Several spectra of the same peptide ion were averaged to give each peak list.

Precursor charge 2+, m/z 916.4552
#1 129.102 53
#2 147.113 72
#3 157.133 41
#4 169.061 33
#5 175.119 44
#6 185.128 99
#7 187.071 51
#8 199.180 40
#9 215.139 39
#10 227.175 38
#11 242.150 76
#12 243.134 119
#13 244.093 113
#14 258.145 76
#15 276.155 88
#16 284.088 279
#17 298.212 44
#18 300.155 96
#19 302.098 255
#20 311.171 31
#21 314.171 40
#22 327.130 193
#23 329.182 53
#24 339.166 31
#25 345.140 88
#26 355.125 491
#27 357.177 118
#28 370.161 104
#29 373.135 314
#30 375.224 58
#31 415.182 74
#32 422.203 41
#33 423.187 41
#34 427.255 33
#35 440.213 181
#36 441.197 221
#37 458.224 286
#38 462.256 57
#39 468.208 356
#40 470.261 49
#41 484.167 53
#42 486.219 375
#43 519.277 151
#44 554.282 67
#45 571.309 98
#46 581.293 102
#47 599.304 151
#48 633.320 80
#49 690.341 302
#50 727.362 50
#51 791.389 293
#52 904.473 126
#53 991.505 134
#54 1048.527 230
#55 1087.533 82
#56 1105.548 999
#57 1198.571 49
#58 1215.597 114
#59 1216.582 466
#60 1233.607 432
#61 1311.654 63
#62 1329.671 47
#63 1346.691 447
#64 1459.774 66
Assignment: EGDALLQGGSLTGNGSVEK, probability 0.99
Modified residues: none
Protein: Antigen 43 (flu, P39180)
Residues the ladder does not order: E1-G2
Labelled peaks:
#1 129.102 53 [y1-18]
#2 147.113 72 [y1]
#3 157.133 41 [AL-28 internal]
#4 169.061 33 [b2-18]
#5 175.119 44 [n/a]
#6 185.128 99 [AL internal]
#7 187.071 51 [b2]
#8 199.180 40 [LL-28 internal]
#9 215.139 39 [LT internal]
#10 227.175 38 [LL internal]
#11 242.150 76 [LQ internal]
#12 243.134 119 [n/a]
#13 244.093 113 [GDA internal]
#14 258.145 76 [y2-18]
#15 276.155 88 [y2]
#16 284.088 279 [b3-18]
#17 298.212 44 [ALL internal]
#18 300.155 96 [DAL internal]
#19 302.098 255 [b3]
#20 311.171 31 [n/a]
#21 314.171 40 [n/a]
#22 327.130 193 [n/a]
#23 329.182 53 [n/a]
#24 339.166 31 [n/a]
#25 345.140 88 [a4]
#26 355.125 491 [b4-18]
#27 357.177 118 [GDAL internal]
#28 370.161 104 [n/a]
#29 373.135 314 [b4]
#30 375.224 58 [y3]
#31 415.182 74 [n/a]
#32 422.203 41 [n/a]
#33 423.187 41 [n/a]
#34 427.255 33 [n/a]
#35 440.213 181 [n/a]
#36 441.197 221 [n/a]
#37 458.224 286 [a5]
#38 462.256 57 [y4]
#39 468.208 356 [b5-18]
#40 470.261 49 [n/a]
#41 484.167 53 [n/a]
#42 486.219 375 [b5]
#43 519.277 151 [y5]
#44 554.282 67 [n/a]
#45 571.309 98 [a6]
#46 581.293 102 [b6-18]
#47 599.304 151 [b6]
#48 633.320 80 [y6]
#49 690.341 302 [y7]
#50 727.362 50 [b7]
#51 791.389 293 [y8]
#52 904.473 126 [y9]
#53 991.505 134 [y10]
#54 1048.527 230 [y11]
#55 1087.533 82 [y12-18]
#56 1105.548 999 [y12]
#57 1198.571 49 [n/a]
#58 1215.597 114 [y13-18]
#59 1216.582 466 [y13-17]
#60 1233.607 432 [y13]
#61 1311.654 63 [n/a]
#62 1329.671 47 [y14-17]
#63 1346.691 447 [y14]
#64 1459.774 66 [y15]

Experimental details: Source organism: Escherichia coli. Frag. method: HCD.